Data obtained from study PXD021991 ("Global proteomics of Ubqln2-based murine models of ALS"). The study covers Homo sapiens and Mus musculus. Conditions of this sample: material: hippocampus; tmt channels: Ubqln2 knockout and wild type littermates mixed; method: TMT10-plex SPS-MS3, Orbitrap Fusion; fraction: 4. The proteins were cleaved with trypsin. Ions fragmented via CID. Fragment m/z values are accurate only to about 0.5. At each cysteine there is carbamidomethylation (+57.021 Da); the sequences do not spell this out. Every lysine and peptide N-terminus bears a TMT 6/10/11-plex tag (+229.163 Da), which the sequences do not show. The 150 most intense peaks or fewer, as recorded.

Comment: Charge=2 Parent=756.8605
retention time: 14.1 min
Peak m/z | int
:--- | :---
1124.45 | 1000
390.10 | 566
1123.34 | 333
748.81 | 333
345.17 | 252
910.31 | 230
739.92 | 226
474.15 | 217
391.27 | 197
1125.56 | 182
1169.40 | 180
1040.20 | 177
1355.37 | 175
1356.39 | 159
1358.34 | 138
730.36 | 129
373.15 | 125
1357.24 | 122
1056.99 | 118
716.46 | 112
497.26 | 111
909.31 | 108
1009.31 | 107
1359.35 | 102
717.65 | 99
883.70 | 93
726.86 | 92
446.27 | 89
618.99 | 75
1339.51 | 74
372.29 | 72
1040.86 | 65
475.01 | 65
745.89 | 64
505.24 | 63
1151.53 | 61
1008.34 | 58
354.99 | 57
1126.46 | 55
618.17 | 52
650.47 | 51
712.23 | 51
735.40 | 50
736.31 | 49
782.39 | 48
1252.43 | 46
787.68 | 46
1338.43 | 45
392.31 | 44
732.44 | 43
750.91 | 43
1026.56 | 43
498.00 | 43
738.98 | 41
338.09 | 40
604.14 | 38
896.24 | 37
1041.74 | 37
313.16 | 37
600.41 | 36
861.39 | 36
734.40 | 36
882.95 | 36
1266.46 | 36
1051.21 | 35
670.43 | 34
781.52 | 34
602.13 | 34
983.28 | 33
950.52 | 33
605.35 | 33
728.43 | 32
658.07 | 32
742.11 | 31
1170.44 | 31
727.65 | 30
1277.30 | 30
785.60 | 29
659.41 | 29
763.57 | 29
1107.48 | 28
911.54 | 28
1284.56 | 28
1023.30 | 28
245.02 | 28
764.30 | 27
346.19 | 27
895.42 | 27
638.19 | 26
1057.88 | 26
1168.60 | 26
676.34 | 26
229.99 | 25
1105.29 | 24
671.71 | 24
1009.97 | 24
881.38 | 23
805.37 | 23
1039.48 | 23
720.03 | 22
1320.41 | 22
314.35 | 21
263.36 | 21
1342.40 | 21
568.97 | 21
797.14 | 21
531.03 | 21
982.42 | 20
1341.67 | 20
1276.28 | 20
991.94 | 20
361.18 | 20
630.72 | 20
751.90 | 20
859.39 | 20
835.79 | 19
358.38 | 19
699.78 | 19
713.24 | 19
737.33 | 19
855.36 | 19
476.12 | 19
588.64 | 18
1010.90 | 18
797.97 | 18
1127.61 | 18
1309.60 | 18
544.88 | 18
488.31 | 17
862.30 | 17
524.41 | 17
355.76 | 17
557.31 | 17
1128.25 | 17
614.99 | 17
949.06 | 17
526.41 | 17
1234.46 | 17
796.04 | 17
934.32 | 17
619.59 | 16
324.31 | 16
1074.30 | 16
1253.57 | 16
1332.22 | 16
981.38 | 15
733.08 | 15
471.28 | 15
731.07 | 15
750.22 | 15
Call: DEGSYQVDQSR
Est. probability: 99%
Mods: only the fixed ones
Chemical formula: C59[13C]4H98N17[15N]O25
Calculated mass: 1511.7055 Da
Precursor neutral mass: 1511.706 Da
Assigned peaks: {"245.02": "y2-NH3", "345.17": "b1", "373.15": "y3-NH3", "390.10": "y3", "391.27": "y3 iso1", "446.27": "a2", "474.15": "b2", "475.01": "b2 iso1", "505.24": "y4", "604.14": "y5", "618.17": "b4", "748.81": "precursor-NH3++", "881.38": "a6", "895.42": "y7", "909.31": "b6", "982.42": "y8", "1008.34": "b7", "1039.48": "y9", "1123.34": "b8", "1320.41": "b10-H2O", "1338.43": "b10"}